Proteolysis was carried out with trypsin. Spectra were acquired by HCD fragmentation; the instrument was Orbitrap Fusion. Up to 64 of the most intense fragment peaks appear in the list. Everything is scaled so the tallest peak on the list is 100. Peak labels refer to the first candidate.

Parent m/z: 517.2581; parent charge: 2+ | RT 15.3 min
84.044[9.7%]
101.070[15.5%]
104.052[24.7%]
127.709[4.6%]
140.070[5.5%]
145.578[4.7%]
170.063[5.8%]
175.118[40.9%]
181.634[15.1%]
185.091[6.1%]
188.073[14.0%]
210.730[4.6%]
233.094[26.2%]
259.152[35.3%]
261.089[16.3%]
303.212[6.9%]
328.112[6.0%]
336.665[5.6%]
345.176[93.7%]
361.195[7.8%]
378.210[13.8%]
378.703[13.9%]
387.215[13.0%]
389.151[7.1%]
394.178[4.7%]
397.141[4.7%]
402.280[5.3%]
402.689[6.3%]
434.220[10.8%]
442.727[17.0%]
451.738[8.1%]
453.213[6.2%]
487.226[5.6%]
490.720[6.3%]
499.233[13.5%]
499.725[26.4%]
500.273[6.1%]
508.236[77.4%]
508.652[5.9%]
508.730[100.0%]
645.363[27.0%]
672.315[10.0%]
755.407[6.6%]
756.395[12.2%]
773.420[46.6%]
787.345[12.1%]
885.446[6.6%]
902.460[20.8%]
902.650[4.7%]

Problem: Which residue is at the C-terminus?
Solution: Arginine, i.e. R.

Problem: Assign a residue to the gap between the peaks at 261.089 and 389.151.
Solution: Delta = 128.062; match: glutamine (Q) (residue mass 128.059).

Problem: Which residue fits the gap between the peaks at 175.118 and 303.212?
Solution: That is a gap of 128.094, so it matches lysine (K) (residue mass 128.095).

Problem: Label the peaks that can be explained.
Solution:
m/z 175.118: y1 +R
m/z 303.212: y2 +K
m/z 402.280: y3 +V
m/z 645.363: y5 +EN
m/z 773.420: y6 +Q
m/z 387.215: y6++
m/z 902.460: y7 +E
m/z 451.738: y7++
m/z 261.089: b2 +ME
m/z 389.151: b3 +Q
m/z 755.407: y6-H2O
m/z 756.395: y6-NH3
m/z 378.210: y6-H2O++
m/z 378.703: y6-NH3++
m/z 885.446: y7-NH3
m/z 442.727: y7-H2O++
m/z 233.094: a2
m/z 84.044: Imm-E-H2O
m/z 101.070: Imm-Q
m/z 104.052: Imm-M

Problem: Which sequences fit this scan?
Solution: MEQENVKR
Conf.: 99%

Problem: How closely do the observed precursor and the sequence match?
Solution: Error in ppm: -0.6 (calculated m/z 517.2584).